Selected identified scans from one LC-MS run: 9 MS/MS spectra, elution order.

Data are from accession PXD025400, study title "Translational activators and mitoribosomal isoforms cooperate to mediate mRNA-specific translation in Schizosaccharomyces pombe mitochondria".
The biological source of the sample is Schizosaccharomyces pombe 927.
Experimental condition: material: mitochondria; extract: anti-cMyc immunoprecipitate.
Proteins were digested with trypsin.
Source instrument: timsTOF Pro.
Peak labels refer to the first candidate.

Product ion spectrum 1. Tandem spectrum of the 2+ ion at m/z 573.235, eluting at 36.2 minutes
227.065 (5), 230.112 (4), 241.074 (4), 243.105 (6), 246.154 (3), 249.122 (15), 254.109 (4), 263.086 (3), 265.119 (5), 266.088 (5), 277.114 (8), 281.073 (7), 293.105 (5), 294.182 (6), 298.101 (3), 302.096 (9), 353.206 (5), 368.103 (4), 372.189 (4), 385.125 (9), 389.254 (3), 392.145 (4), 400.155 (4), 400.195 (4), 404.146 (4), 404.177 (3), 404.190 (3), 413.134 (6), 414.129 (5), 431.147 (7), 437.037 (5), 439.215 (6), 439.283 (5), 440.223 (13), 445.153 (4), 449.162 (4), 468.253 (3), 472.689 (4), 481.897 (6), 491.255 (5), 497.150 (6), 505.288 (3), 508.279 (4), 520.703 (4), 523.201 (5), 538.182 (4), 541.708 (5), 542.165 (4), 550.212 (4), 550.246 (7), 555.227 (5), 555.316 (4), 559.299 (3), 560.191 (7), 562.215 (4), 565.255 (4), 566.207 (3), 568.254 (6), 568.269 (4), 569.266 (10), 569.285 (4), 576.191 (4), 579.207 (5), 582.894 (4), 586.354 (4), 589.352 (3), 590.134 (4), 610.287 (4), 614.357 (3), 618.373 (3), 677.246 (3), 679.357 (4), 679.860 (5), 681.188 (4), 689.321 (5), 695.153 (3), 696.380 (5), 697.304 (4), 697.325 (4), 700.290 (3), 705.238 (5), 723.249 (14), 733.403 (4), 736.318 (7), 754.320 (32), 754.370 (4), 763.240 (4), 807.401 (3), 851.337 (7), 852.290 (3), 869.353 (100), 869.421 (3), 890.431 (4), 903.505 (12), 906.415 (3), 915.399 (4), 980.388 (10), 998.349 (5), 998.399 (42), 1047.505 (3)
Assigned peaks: 439.215 [y3 +YEK], 568.269 [y4 +E], 697.304 [y5 +E], 754.320 [y6 +G], 869.353 [y7 +D], 998.399 [y8 +E], 277.114 [b2 +FE], 392.145 [b3 +D], 449.162 [b4 +G], 550.246 [y4-H2O], 736.318 [y6-H2O], 851.337 [y7-H2O], 980.388 [y8-H2O], 560.191 [b5-H2O], 852.290 [b7-H2O], 249.122 [a2], 302.096 [internal EDG]
Leading candidate: FEDGEEYEK
Match probability: 99%
Alternatives: none

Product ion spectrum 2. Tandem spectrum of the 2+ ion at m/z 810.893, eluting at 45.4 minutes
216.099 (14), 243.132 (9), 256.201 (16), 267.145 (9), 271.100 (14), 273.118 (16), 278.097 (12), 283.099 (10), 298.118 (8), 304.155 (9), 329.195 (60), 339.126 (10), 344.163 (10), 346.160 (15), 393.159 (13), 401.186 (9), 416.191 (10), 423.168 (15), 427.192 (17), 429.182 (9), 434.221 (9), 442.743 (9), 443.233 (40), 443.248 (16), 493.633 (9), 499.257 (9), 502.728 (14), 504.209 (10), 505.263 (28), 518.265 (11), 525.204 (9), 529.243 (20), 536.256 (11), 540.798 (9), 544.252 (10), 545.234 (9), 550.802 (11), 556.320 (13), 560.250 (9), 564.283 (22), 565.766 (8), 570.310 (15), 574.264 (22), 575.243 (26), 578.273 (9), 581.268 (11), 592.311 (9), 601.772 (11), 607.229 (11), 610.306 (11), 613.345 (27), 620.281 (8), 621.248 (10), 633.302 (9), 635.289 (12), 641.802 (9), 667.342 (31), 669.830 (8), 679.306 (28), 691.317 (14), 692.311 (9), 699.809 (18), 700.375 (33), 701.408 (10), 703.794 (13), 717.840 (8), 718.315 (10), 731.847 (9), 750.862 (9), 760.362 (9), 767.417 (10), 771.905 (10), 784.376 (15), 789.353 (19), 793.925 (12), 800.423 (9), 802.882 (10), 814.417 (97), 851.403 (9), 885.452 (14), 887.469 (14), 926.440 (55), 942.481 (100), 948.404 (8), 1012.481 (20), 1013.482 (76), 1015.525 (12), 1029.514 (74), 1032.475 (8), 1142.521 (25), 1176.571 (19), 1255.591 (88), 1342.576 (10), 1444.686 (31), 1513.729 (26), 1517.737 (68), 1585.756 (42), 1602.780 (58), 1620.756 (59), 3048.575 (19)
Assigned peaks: 329.195 [y3 +PGR], 443.233 [y4 +N], 556.320 [y5 +L], 613.345 [y6 +G], 700.375 [y7 +S], 814.417 [y8 +N], 885.452 [y9 +A], 942.481 [y10 +G], 1029.514 [y11 +S], 1176.571 [y12 +F], 731.847 [y15^2 +QGT], 344.163 [b4], 679.306 [b7 +TFS], 434.221 [y9-H2O^2], 1012.481 [y11-NH3], 1444.686 [y15-H2O], 427.192 [b5-H2O], 574.264 [b6-H2O], 575.243 [b6-NH3], 718.315 [b8-H2O], 789.353 [b9-H2O], 216.099 [internal SGA], 273.118 [internal SQG]
Leading candidate: ASQGTFSGANSGLNPGR
Match probability: 99%
Alternatives: none

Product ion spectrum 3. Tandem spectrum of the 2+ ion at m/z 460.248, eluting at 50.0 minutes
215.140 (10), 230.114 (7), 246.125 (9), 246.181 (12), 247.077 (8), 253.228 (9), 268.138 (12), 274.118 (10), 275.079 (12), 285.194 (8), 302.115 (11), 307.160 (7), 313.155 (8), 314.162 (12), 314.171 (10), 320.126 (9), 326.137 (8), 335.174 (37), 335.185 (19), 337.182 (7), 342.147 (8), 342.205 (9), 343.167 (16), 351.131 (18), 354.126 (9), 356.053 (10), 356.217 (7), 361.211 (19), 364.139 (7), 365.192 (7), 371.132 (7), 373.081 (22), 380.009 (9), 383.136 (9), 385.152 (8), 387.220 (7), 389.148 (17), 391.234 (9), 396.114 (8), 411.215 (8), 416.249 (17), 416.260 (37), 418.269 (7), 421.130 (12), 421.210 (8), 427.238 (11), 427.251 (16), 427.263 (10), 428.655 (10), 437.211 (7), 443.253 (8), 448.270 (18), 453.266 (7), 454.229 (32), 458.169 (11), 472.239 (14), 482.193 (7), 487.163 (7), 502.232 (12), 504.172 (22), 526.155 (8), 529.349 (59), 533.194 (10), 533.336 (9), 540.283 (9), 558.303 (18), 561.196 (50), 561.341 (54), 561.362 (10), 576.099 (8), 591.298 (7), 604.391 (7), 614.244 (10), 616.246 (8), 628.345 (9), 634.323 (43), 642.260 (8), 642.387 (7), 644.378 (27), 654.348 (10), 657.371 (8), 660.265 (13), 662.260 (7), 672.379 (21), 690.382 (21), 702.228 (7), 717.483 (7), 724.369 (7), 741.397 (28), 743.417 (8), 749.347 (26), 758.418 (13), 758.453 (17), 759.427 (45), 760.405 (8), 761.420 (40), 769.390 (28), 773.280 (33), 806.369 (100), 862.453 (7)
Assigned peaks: 335.174 [y3 +MGK], 561.341 [y5 +LI], 690.382 [y6 +E], 761.420 [y7 +A], 230.114 [b3 +GTA], 472.239 [b5 +EL], 672.379 [y6-H2O], 337.182 [y6-NH3^2], 454.229 [b5-H2O]
Leading candidate: GTAELIMGK
Match probability: 99%
Alternatives: none

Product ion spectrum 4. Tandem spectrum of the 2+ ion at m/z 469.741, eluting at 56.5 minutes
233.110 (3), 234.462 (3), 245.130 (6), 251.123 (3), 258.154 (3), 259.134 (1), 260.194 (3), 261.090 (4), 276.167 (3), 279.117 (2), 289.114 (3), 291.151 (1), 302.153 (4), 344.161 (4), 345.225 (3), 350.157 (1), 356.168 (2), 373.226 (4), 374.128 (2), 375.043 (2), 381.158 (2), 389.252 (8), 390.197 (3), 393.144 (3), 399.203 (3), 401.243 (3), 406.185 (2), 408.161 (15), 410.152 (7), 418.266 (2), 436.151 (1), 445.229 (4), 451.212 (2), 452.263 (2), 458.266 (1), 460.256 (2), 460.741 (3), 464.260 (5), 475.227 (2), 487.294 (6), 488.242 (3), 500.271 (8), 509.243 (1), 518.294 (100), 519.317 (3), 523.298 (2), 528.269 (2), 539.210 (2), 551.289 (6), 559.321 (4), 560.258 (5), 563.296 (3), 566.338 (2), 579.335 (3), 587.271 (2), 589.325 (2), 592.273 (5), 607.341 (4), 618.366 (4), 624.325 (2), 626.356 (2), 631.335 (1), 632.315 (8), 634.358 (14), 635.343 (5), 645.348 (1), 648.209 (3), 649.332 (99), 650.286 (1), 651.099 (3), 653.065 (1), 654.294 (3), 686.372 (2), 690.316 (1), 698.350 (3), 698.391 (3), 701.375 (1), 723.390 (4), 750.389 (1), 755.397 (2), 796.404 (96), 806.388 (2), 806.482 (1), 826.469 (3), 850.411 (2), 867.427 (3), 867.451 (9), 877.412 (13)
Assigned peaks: 276.167 [y2 +TR], 389.252 [y3 +I], 518.294 [y4 +E], 649.332 [y5 +M], 796.404 [y6 +F], 258.154 [y2-H2O], 390.197 [y6-NH3^2], 850.411 [y7-NH3], 460.741 [parent-H2O^2], 251.123 [internal FM-CO], 261.090 [internal ME], 279.117 [internal FM], 408.161 [internal FME]
Leading candidate: AAFMEITR
Match probability: 99%
Alternatives: none

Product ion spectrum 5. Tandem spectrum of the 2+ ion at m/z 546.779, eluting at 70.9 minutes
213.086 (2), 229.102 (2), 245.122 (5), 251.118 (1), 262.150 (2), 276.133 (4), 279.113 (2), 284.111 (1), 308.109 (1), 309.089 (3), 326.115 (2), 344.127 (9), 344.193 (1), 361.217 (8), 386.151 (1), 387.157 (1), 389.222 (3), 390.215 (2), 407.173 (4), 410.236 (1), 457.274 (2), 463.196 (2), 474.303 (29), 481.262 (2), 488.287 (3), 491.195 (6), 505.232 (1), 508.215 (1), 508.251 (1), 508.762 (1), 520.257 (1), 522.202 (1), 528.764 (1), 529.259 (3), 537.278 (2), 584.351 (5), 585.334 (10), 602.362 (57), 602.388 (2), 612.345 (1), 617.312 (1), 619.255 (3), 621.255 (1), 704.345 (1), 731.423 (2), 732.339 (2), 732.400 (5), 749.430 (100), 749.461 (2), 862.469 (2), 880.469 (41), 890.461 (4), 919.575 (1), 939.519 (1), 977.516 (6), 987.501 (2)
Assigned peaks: 262.150 [y2 +SR], 361.217 [y3 +V], 474.303 [y4 +L], 602.362 [y5 +Q], 749.430 [y6 +F], 880.469 [y7 +M], 977.516 [y8 +P], 213.086 [b2 +DP], 344.127 [b3 +M], 491.195 [b4 +F], 619.255 [b5 +Q], 732.339 [b6 +L], 245.122 [y2-NH3], 344.193 [y3-NH3], 457.274 [y4-NH3], 584.351 [y5-H2O], 585.334 [y5-NH3], 731.423 [y6-H2O], 732.400 [y6-NH3], 326.115 [b3-H2O], 704.345 [a6], 229.102 [internal PM], 276.133 [internal FQ], 279.113 [internal MF], 407.173 [internal MFQ], 488.287 [internal FQLV], 520.257 [internal MFQL], 617.312 [internal PMFQL]
Leading candidate: DPMFQLVSR
Match probability: 99%
Alternatives: none

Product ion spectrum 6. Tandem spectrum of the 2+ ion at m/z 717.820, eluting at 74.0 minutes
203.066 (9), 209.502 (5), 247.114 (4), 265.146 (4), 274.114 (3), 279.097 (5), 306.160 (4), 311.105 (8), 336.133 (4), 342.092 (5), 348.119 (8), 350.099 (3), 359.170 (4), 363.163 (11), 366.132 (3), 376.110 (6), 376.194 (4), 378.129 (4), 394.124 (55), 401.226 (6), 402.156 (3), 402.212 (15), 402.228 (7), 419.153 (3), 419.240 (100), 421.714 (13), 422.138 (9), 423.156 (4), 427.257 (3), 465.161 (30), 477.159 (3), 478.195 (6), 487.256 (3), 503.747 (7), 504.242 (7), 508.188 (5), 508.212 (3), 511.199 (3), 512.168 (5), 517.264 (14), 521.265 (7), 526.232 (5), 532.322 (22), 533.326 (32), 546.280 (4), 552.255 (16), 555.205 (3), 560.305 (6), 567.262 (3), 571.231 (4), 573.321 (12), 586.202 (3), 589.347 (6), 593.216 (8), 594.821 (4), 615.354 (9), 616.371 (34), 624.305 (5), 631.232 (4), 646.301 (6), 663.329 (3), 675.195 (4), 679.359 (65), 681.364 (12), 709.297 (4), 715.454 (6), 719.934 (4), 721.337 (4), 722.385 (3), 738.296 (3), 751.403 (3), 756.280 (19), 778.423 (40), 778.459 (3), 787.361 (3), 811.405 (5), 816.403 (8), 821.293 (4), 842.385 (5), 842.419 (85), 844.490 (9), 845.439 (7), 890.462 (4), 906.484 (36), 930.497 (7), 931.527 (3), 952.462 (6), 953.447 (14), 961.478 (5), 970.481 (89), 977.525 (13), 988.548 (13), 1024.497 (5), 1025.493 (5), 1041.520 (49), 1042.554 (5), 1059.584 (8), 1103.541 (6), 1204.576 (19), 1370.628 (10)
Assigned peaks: 419.240 [y3 +PFR], 532.322 [y4 +I], 679.359 [y5 +M(+15.99)], 842.419 [y6 +Y], 421.714 [y6^2], 970.481 [y7 +Q], 1041.520 [y8 +A], 521.265 [y8^2], 1204.576 [y9 +Y], 394.124 [b3 +DDY], 465.161 [b4 +A], 593.216 [b5 +Q], 756.280 [b6 +Y], 401.226 [y3-H2O], 402.212 [y3-NH3], 778.423 [y6-CH4SO], 906.484 [y7-CH4SO], 953.447 [y7-NH3], 977.525 [y8-CH4SO], 1024.497 [y8-NH3], 376.110 [b3-H2O], 203.066 [a2], 366.132 [a3], 709.297 [parent-NH3^2], 279.097 [internal DY], 311.105 [internal YM(+15.99)], 363.163 [internal YAQ], 478.195 [internal DYAQ], 526.232 [internal YAQY], 1025.493 [y8-NH3 iso1]
Leading candidate: DDYAQYM(+15.99)IPFR
Match probability: 99%
Alternatives: none

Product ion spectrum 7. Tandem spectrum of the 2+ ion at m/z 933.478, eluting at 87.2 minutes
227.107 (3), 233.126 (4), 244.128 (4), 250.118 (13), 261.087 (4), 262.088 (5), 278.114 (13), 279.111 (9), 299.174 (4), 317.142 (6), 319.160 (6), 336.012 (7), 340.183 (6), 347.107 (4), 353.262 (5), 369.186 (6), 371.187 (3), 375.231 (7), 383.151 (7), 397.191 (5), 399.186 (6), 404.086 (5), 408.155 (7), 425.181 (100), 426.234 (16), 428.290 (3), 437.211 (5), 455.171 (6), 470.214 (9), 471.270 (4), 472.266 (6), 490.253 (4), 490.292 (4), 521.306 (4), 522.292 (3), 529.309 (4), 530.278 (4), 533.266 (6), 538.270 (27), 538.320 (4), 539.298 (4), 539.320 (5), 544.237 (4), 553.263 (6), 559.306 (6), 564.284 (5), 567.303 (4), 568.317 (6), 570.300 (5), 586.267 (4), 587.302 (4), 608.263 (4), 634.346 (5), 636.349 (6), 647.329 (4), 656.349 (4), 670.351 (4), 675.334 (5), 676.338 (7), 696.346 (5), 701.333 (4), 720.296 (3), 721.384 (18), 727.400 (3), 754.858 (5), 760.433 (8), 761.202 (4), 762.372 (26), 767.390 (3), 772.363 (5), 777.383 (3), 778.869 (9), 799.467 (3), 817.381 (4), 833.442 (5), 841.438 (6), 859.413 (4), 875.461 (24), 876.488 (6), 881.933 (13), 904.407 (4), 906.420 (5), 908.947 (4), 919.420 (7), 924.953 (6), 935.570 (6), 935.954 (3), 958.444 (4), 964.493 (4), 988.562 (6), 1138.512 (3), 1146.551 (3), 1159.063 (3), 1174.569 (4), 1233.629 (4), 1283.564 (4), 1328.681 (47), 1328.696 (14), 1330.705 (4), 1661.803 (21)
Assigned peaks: 375.231 [y3 +VTR], 490.253 [y4 +D], 675.334 [y6 +NA], 762.372 [y7 +S], 875.461 [y8 +I], 1328.681 [y12], 721.384 [y13^2 +L], 278.114 [b2 +NY], 425.181 [b3 +F], 538.270 [b4 +L], 261.087 [b2-NH3], 408.155 [b3-NH3], 1174.569 [b10-NH3], 250.118 [a2], 397.191 [a3], 924.953 [parent-NH3^2]
Leading candidate: NYFLPENIISNADVTR
Match probability: 99%
Alternatives: none

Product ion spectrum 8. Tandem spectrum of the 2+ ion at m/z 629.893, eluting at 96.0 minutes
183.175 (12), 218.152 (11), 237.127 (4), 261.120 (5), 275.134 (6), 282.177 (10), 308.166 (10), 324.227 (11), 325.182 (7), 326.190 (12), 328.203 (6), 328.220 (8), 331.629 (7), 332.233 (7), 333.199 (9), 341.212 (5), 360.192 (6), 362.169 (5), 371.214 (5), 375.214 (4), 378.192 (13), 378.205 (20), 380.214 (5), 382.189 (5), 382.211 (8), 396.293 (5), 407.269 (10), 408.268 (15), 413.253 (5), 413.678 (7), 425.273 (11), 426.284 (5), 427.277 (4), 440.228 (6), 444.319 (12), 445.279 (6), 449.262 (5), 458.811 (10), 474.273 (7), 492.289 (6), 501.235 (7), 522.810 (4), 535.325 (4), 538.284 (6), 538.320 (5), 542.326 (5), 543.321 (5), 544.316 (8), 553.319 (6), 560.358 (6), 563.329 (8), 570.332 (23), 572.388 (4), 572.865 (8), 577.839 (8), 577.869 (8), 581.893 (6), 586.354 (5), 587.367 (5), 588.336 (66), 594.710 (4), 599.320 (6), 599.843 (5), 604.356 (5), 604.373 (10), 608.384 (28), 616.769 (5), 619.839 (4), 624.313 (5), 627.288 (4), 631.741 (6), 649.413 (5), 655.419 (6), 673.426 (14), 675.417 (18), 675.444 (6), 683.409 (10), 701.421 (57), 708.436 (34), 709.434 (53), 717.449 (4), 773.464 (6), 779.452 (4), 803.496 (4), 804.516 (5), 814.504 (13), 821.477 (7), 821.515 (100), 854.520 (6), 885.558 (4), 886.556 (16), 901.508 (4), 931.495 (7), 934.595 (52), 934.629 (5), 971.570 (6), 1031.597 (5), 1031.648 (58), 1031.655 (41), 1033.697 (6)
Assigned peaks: 218.152 [y2 +AK], 444.319 [y4 +LI], 708.436 [y6 +TY], 821.515 [y7 +I], 934.595 [y8 +I], 1031.648 [y9 +P], 572.865 [y10^2 +L], 325.182 [b3 +NLP], 803.496 [y7-H2O], 308.166 [b3-NH3], 324.227 [internal LPI], 360.192 [internal ITY-H2O], 378.205 [internal ITY], 425.273 [internal PIIT], 588.336 [internal PIITY], 701.421 [internal PIITYL]
Leading candidate: NLPIITYLIAK
Match probability: 99%
Alternatives: none

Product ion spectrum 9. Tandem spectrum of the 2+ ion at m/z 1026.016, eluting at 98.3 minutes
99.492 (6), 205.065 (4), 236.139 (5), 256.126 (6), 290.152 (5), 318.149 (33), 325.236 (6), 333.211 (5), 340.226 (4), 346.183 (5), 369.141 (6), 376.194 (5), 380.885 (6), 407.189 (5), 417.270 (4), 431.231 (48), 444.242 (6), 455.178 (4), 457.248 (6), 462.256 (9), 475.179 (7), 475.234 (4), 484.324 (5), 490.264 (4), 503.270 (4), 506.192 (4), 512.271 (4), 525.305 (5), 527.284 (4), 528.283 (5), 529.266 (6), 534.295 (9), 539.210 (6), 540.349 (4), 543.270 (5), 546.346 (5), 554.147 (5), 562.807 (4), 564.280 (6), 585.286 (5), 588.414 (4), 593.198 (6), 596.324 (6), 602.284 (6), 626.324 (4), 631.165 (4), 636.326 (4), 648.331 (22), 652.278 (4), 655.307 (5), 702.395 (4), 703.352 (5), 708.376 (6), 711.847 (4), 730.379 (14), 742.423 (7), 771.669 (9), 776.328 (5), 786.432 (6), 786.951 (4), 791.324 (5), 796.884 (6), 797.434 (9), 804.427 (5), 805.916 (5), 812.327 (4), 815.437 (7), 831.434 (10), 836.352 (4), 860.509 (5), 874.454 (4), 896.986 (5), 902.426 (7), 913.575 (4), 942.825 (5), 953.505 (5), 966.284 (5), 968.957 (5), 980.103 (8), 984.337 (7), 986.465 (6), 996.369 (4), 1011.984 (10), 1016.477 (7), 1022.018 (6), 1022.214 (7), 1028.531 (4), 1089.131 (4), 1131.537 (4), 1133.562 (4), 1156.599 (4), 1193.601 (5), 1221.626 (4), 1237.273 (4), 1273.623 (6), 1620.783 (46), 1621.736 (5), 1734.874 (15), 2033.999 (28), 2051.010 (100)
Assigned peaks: 333.211 [y3 +VSK], 462.256 [y4 +E], 648.331 [y5 +W], 1133.562 [y9], 711.847 [y12^2 +TTS], 1620.783 [y14 +PT], 205.065 [b2 +M(+15.99)G], 318.149 [b3 +L], 431.231 [b4 +L], 528.283 [b5 +P], 730.379 [b7 +TT], 831.434 [b8 +T], 444.242 [y4-H2O], 815.437 [y7-NH3], 602.284 [y10-NH3^2], 290.152 [a3], 2051.010 [parent]
Leading candidate: M(+15.99)GLLPTTTSDWLAWEVSK
Match probability: 99%
Alternatives: none